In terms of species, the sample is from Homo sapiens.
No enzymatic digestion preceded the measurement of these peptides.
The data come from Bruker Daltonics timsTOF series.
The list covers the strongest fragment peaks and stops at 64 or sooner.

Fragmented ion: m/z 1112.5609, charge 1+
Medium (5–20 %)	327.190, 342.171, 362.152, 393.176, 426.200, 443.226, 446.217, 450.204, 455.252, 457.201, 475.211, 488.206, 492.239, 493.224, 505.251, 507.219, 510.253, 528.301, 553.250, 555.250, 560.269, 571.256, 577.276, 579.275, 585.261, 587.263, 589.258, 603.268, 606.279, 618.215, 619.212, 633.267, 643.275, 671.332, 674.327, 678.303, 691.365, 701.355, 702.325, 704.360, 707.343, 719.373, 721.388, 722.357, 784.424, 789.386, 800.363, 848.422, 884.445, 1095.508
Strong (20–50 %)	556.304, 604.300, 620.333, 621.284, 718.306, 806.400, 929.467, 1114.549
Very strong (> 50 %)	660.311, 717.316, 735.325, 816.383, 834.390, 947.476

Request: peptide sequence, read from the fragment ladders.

With a charge of 1+, the precursor at m/z 1112.5609 amounts to 1111.554 Da as a neutral molecule.

From the C-terminus, the y series, with water plus one proton (19.018) as its origin:
y(n) 620.333: +601.315 = an unread stretch
y(n) 721.388: +101.055 = T
y(n) 884.445: +163.057 = Y
Last y ion to whole peptide (MH+): 228.12 = a gap that could be D + L/I, or E + V

The b-ion series, read from the N-terminus, with a start of 1.007 (one proton):
b(n) 493.224: +492.217 = an unread stretch
b(n) 621.284: +128.060 = Q
b(n) 678.303: +57.019 = G
b(n) 735.325: +57.022 = G
b(n) 834.390: +99.065 = V
b(n) 947.476: +113.086 = L/I
MH+ minus water minus the last b ion: 147.07 = F

So far the sequence reads [228.12]YTQGGVLF, with masses in place of the unread parts. Mass does not tell L from I, so L stands for either.

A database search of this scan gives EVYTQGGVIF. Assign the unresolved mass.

228.12: EV, 228.111 by calculation
Peptide mass: 1111.555 Da (calculated).

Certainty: 99%
Peak labels: 342.17 = internal QGGV; 393.18 = internal YTQ; 492.24 = internal VYTQ; 493.22 = b4; 603.27 = b5-H2O; 620.33 = y6; 621.28 = b5; 678.30 = b6; 704.36 = y7-NH3; 717.32 = b7-H2O; 718.31 = b7-NH3; 721.39 = y7; 735.33 = b7; 806.40 = a8; 816.38 = b8-H2O; 834.39 = b8; 884.45 = y8; 929.47 = b9-H2O; 947.48 = b9